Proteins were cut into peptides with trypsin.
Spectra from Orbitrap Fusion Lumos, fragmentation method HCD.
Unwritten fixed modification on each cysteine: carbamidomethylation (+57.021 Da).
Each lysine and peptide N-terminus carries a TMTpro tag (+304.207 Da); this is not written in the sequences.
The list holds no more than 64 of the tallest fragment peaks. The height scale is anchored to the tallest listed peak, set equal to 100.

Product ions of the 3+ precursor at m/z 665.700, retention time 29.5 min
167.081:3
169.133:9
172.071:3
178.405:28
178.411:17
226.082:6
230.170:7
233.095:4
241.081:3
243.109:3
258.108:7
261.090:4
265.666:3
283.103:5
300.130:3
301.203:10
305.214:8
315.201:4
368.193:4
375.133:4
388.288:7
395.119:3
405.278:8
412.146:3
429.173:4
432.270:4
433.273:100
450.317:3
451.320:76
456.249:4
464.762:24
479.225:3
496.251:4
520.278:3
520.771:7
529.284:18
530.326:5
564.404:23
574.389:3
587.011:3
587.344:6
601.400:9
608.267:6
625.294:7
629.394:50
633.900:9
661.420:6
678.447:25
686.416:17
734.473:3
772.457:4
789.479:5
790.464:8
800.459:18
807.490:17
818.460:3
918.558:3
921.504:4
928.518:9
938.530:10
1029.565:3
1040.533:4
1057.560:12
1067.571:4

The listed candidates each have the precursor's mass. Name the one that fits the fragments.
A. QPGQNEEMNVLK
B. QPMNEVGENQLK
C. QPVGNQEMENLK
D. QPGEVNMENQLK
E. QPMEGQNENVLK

Choice C (QPVGNQEMENLK). Per candidate, the matched b and y ions number 5 for A, 4 for B, 13 for C, 5 for D and 4 for E.

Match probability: 0.99
Ion assignments:
mz,ion
451.320,y1
564.404,y2
678.447,y3
807.490,y4
938.530,y5
1067.571,y6
433.273,b1
530.326,b2
629.394,b3
686.416,b4
800.459,b5
928.518,b6
1057.560,b7
661.420,y3-NH3
789.479,y4-H2O
790.464,y4-NH3
921.504,y5-NH3
1040.533,b7-NH3
405.278,a1
601.400,a3
1029.565,a7
172.071,internal-GN
233.095,internal-EM-CO
243.109,internal-NQ
258.108,internal-QE
261.090,internal-EM
300.130,internal-GNQ
368.193,internal-PVGN
375.133,internal-MEN
429.173,internal-GNQE
496.251,internal-PVGNQ
625.294,internal-PVGNQE
305.214,tag ion